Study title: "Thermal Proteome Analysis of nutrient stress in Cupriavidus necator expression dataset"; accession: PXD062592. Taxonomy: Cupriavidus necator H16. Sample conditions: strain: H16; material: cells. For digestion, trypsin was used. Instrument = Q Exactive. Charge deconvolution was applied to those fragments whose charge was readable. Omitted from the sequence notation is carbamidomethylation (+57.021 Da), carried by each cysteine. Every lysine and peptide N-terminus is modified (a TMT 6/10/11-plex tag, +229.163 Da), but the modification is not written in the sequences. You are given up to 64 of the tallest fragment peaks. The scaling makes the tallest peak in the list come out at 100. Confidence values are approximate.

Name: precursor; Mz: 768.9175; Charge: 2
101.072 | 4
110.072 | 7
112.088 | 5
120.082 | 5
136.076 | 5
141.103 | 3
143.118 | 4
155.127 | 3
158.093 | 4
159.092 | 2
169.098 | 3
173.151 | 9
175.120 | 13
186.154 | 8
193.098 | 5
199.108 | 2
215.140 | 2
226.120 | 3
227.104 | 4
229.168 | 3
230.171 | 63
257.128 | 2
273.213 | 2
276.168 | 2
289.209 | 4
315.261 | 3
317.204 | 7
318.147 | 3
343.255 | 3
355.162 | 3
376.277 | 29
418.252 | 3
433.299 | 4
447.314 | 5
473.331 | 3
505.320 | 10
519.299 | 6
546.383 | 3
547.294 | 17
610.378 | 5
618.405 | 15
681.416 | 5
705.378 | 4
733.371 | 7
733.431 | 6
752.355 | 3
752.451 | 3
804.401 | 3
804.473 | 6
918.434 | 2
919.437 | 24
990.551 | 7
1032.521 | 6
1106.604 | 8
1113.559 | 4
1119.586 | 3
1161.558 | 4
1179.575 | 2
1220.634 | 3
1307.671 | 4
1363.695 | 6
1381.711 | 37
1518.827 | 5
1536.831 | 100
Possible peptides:
* STEWADIEK, high
Modifications: only the fixed ones
Elemental formula: C63[13C]8H111N13[15N]2O22
Monoisotopic mass: 1535.8237 Da
Error: -2.1 ppm
Explained intensity: 61%
Protein match: FdhF/YdeP family oxidoreductase (cbbB, Q0K1F2)
Precursor neutral mass: 1535.820 Da
Peak annotations:
101.072 | 4 unassigned
110.072 | 7 unassigned
112.088 | 5 unassigned
120.082 | 5 unassigned
136.076 | 5 unassigned
141.103 | 3 unassigned
143.118 | 4 unassigned
155.127 | 3 unassigned
158.093 | 4 unassigned
159.092 | 2 immonium W
169.098 | 3 unassigned
173.151 | 9 unassigned
175.120 | 13 unassigned
186.154 | 8 unassigned
193.098 | 5 unassigned
199.108 | 2 unassigned
215.140 | 2 unassigned
226.120 | 3 unassigned
227.104 | 4 unassigned
229.168 | 3 unassigned
230.171 | 63 whole tag
257.128 | 2 unassigned
273.213 | 2 unassigned
276.168 | 2 unassigned
289.209 | 4 a1
315.261 | 3 unassigned
317.204 | 7 b1
318.147 | 3 unassigned
343.255 | 3 unassigned
355.162 | 3 unassigned
376.277 | 29 y1
418.252 | 3 b2
433.299 | 4 unassigned
447.314 | 5 unassigned
473.331 | 3 unassigned
505.320 | 10 y2
519.299 | 6 a3
546.383 | 3 unassigned
547.294 | 17 b3
610.378 | 5 unassigned
618.405 | 15 y3
681.416 | 5 unassigned
705.378 | 4 a4
733.371 | 7 b4
733.431 | 6 y4
752.355 | 3 unassigned
752.451 | 3 unassigned
804.401 | 3 b5
804.473 | 6 y5
918.434 | 2 unassigned
919.437 | 24 b6
990.551 | 7 y6
1032.521 | 6 b7
1106.604 | 8 unassigned
1113.559 | 4 unassigned
1119.586 | 3 y7
1161.558 | 4 b8
1179.575 | 2 unassigned
1220.634 | 3 y8
1307.671 | 4 unassigned
1363.695 | 6 unassigned
1381.711 | 37 unassigned
1518.827 | 5 unassigned
1536.831 | 100 precursor